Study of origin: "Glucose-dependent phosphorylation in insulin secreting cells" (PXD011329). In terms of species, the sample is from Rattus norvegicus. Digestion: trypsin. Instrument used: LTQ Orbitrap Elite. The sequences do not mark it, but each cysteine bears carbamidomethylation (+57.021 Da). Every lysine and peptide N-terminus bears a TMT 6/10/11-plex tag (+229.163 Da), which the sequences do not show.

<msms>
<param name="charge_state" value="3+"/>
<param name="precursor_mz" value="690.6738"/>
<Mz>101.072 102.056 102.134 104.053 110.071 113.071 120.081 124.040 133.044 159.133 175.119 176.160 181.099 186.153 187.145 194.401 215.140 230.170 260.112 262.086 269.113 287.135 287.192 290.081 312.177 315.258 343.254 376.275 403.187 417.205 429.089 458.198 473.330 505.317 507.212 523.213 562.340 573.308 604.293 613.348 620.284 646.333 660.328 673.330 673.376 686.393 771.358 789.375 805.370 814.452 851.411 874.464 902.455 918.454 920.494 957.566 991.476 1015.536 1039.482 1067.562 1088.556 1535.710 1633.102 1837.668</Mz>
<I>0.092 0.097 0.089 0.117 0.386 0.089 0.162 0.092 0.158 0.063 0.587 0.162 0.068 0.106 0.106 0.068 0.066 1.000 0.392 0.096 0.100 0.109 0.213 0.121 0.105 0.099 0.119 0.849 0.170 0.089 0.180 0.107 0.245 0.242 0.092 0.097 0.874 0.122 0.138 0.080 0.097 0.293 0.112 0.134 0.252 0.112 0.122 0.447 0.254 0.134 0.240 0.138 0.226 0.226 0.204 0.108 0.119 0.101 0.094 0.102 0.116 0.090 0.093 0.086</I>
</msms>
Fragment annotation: y1 = 376.275 | y2 = 505.317 | y3 = 562.340 | y5 = 851.411 | y7 = 1039.482 | b1 = 287.192 | b3 = 620.284 | b5 = 805.370 | b6 = 918.454 | b8 = 1088.556 | y4-H2O = 673.376 | y5-H2O++ = 417.205 | immonium Q = 101.072 | immonium E = 102.056 | immonium M = 104.053 | immonium C(cam) = 133.044 | whole tag = 230.170
Peptide call: GW[+31.9898]DQGLLGMCEGEK 0.90
Molecular formula: C82[13C]8H142N20[15N]2O29S2 | Intensity explained: 42% | Measured neutral mass: 2069.000 Da | Order not shown by the fragments: W2-D3, Q4-G5, C10-E11